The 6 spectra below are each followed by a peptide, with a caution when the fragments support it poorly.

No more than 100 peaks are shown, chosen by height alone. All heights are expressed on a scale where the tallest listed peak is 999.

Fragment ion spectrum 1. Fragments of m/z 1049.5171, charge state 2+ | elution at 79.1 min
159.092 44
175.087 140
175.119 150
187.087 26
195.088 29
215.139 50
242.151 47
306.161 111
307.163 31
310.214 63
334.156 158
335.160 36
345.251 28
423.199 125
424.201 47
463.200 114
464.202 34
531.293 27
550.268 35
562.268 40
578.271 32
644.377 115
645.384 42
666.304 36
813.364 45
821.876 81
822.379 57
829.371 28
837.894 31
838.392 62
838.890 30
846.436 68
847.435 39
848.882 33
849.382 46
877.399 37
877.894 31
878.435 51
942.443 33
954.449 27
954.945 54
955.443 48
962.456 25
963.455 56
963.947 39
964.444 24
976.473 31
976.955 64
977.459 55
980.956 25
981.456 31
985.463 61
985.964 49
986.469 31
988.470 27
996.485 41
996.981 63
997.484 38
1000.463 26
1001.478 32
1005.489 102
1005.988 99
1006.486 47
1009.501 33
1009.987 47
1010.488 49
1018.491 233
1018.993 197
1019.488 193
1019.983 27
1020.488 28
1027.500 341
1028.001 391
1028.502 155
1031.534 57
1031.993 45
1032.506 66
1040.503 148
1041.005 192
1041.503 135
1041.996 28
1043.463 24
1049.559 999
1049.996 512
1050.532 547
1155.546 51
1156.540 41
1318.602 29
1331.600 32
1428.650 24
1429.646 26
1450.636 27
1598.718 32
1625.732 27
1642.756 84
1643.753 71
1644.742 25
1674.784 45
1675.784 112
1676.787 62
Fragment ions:
550.268	y5
878.435	y8
1642.756	y15
821.876	y15 2+
942.443	y17 2+
215.139	b2
1625.732	y15-NH3
813.364	y15-NH3 2+
877.399	y16-NH3 2+
310.214	b3-H2O
1040.503	precursor-H2O 2+
822.379	y15 2+ iso1
877.894	y16-NH3 2+ iso1
1041.005	precursor-H2O 2+ iso1
1041.503	precursor-H2O 2+ iso2
1041.996	precursor-H2O 2+ iso3
1643.753	y15 iso1
Putative IDs: {"LTLQPVDNSTISLQMGTNK + a potassium ion in place of a proton (+37.956 Da) (site open)": "possible, 40%"}
Measured neutral mass: 2097.020 Da

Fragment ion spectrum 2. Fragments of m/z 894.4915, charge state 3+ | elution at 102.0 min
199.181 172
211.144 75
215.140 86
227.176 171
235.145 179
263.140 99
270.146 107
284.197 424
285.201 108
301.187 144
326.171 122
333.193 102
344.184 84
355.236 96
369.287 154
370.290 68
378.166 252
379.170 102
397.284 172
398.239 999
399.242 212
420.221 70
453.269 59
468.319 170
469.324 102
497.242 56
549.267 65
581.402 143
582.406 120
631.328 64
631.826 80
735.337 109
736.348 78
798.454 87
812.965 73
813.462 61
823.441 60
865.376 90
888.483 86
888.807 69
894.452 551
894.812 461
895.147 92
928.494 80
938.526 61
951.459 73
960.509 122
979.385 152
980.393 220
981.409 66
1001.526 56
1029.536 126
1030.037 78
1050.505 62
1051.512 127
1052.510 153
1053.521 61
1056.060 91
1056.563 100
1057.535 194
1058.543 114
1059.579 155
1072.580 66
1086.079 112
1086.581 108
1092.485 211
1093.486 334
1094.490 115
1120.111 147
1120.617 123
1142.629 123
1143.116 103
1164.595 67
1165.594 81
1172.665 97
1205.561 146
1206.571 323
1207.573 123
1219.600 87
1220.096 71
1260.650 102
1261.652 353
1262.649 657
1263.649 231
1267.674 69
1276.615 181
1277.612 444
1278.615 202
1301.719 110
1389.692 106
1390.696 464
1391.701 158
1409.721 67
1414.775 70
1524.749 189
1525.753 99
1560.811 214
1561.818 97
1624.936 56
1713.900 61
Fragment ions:
301.187	y3
398.239	y4
960.509	y9
1059.579	y10
1172.665	y11
1301.719	y12
1414.775	y13
1624.936	y15
812.965	y15 2+
1056.060	y19 2+
1120.111	y20 2+
215.140	b2
344.184	b3
928.494	b8
1057.535	b9
1267.674	b11
1029.536	b18 2+
1086.079	b19 2+
1142.629	b20 2+
326.171	b3-H2O
888.483	precursor-H2O 3+
888.807	precursor-NH3 3+
284.197	int(GII)
453.269	int(LEPL)
285.201	int(GII) iso1
399.242	y4 iso1
813.462	y15 2+ iso1
1030.037	b18 2+ iso1
1056.563	y19 2+ iso1
1058.543	b9 iso1
1086.581	b19 2+ iso1
1120.617	y20 2+ iso1
Putative IDs: {"LTEVKDELEPLLELVEQGIIPPGK, carrying a sodium ion in place of a proton (+21.982 Da) at an undetermined site": "probable, 90%"}
Protein: Something about silencing protein 10 (UTP3, Q9NQZ2); Protein positions: 237-260; Measured neutral mass: 2680.453 Da

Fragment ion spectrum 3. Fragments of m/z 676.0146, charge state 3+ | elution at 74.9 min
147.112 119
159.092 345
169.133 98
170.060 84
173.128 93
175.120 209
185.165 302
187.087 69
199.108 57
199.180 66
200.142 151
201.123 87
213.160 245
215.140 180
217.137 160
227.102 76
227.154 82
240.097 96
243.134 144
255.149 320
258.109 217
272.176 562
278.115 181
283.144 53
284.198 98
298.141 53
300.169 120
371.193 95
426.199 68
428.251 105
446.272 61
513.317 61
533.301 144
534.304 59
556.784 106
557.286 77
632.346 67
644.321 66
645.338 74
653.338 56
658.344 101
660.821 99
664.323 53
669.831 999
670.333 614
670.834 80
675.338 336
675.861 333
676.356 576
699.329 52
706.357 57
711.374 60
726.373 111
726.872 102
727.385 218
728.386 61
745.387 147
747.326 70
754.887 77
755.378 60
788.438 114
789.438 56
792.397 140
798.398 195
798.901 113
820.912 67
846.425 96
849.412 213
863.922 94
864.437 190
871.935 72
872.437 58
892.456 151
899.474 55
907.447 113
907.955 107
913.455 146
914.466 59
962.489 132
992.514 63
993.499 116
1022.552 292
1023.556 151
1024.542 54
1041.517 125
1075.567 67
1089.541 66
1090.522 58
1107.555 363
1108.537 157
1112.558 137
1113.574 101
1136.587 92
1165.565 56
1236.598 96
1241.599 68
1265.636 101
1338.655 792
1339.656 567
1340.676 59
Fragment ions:
175.120	y1
446.272	y4
533.301	y5
727.385	y6
913.455	y7
1041.517	y8
1112.558	y9
556.784	y9 2+
1241.599	y10
1338.655	y11
669.831	y11 2+
726.373	y12 2+
863.922	y15 2+
300.169	b2
660.821	y11-H2O 2+
272.176	a2
298.141	int(PEA)
426.199	int(PEAQ)
159.092	immonium W
534.304	y5 iso1
557.286	y9 2+ iso1
670.333	y11 2+ iso1
670.834	y11 2+ iso2
726.872	y12 2+ iso1
728.386	y6 iso1
914.466	y7 iso1
1339.656	y11 iso1
Putative IDs: {"WLSTSIPEAQWH[+57.0215]SSLAR": "probable, 90%"}
Modified residues: carbamidomethylation on H12; Chemical formula: C91H136N26O27; Explained intensity: 40%; Protein: Fatty acid synthase (FASN, P49327); Protein positions: 712-728; Measured neutral mass: 2025.022 Da

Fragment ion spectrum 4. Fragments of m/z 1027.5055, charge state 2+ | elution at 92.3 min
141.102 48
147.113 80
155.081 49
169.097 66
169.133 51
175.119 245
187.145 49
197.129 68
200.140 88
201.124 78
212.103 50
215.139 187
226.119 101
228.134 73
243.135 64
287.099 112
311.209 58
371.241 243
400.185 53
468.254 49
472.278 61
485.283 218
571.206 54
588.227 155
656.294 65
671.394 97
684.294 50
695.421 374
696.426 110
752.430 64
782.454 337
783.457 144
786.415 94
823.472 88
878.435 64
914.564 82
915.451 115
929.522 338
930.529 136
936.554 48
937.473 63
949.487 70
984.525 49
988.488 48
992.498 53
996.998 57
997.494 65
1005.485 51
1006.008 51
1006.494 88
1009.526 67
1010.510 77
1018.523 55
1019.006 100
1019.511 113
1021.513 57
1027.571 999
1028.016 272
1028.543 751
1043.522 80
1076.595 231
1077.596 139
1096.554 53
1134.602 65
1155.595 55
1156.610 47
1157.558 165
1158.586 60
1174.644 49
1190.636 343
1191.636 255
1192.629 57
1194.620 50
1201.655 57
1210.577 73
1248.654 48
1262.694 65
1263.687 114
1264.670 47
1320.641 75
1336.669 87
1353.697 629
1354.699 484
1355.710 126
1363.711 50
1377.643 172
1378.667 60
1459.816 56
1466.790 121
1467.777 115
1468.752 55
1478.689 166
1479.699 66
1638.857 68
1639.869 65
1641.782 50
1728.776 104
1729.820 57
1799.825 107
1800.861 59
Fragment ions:
175.119	y1
371.241	y3
485.283	y4
695.421	y6
782.454	y7
929.522	y8
1076.595	y9
1190.636	y10
1353.697	y11
1466.790	y12
588.227	b5
468.254	y4-NH3
1336.669	y11-NH3
155.081	b2-H2O
571.206	b5-NH3
169.133	int(PV-CO)
197.129	int(PV)
200.140	int(LN-CO)
212.103	int(NP)
228.134	int(LN)
696.426	y6 iso1
783.457	y7 iso1
930.529	y8 iso1
1077.596	y9 iso1
1191.636	y10 iso1
1192.629	y10 iso2
1354.699	y11 iso1
1355.710	y11 iso2
Putative IDs: {"ATE[+57.0215]NDIYNFFSPLNPVR": "unlikely, 25%", "[+57.0215]-ATENDIYNFFSPLNPVR": "unlikely, 25%", "ATEND[+57.0215]IYNFFSPLNPVR": "unlikely, 20%"}
Positional isomers that this scan does not fully resolve.
Measured neutral mass: 2052.996 Da

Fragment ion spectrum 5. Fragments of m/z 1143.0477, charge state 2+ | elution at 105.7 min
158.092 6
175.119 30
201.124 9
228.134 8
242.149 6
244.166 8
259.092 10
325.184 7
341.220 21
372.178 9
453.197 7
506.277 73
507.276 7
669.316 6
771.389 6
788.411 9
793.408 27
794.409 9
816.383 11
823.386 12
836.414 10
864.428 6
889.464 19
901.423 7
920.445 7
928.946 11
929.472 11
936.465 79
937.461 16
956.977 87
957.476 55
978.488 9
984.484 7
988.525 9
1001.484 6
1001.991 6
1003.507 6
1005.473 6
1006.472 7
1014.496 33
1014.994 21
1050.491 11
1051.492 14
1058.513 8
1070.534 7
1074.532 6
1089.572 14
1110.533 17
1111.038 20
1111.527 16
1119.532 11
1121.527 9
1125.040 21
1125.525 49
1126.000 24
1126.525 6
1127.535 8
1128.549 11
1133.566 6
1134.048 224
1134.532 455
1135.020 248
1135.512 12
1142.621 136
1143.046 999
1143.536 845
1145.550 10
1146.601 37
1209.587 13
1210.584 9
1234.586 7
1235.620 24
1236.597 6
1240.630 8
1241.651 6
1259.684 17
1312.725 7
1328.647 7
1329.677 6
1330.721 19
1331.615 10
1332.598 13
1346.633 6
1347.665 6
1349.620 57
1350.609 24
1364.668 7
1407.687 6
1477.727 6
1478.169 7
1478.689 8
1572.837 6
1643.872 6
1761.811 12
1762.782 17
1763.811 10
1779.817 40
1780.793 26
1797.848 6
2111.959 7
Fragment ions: none made
Putative IDs: not identified
Measured neutral mass: 2284.081 Da

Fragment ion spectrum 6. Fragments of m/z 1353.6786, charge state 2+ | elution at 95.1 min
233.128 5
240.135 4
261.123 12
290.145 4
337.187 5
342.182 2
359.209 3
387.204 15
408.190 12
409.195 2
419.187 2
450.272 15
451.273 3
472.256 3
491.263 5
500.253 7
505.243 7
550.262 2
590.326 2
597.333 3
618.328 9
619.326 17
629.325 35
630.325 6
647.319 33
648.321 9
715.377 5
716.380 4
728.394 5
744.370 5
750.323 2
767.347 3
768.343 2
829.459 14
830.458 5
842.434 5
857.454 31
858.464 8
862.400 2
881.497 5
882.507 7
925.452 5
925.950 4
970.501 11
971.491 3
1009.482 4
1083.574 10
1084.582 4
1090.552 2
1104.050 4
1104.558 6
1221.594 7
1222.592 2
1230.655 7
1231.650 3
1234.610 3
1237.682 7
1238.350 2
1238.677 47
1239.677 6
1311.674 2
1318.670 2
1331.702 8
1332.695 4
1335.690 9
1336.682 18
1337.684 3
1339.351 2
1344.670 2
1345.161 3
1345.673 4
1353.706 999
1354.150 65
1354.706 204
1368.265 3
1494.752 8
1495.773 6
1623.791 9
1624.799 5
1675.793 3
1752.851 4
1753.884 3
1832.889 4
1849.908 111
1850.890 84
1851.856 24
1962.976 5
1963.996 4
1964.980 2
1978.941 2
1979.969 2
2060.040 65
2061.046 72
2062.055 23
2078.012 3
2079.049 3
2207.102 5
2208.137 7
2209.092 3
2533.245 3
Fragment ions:
290.145	y2
419.187	y3
629.325	y5
728.394	y6
842.434	y7
970.501	y8
1083.574	y9
1230.655	y10
1331.702	y11
1494.752	y12
1752.851	y14
1849.908	y15
925.452	y15 2+
1962.976	y16
2060.040	y17
2207.102	y18
1104.050	y18 2+
240.135	b2
337.187	b3
500.253	b4
647.319	b5
744.370	b6
857.454	b7
1623.791	b13
1978.941	b16
2078.012	b17
1832.889	y15-NH3
472.256	a4
619.326	a5
716.380	a6
829.459	a7
1344.670	precursor-H2O 2+
233.128	int(PY-CO)
261.123	int(PY)
408.190	int(PYF)
505.243	int(PYFP)
618.328	int(PYFPI)
715.377	int(PYFPIP)
409.195	int(PYF) iso1
630.325	y5 iso1
648.321	b5 iso1
830.458	a7 iso1
858.464	b7 iso1
925.950	y15 2+ iso1
1084.582	y9 iso1
1104.558	y18 2+ iso1
1231.650	y10 iso1
1332.695	y11 iso1
1345.161	precursor-H2O 2+ iso1
1345.673	precursor-H2O 2+ iso2
1624.799	b13 iso1
1963.996	y16 iso1
2061.046	y17 iso1
2062.055	y17 iso2
Putative IDs: {"[-18.0106]-EKPYFPIPEEYTFIQNVPLEDR": "likely, 70%"}
Measured neutral mass: 2705.343 Da

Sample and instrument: Taxon: Homo sapiens. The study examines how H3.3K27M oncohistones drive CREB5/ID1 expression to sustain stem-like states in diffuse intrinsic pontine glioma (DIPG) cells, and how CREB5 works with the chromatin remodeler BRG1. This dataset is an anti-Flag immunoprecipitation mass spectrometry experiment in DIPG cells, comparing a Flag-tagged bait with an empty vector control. Enzyme: trypsin. Mass spectrometer: Q Exactive HF. Fragmentation method: HCD.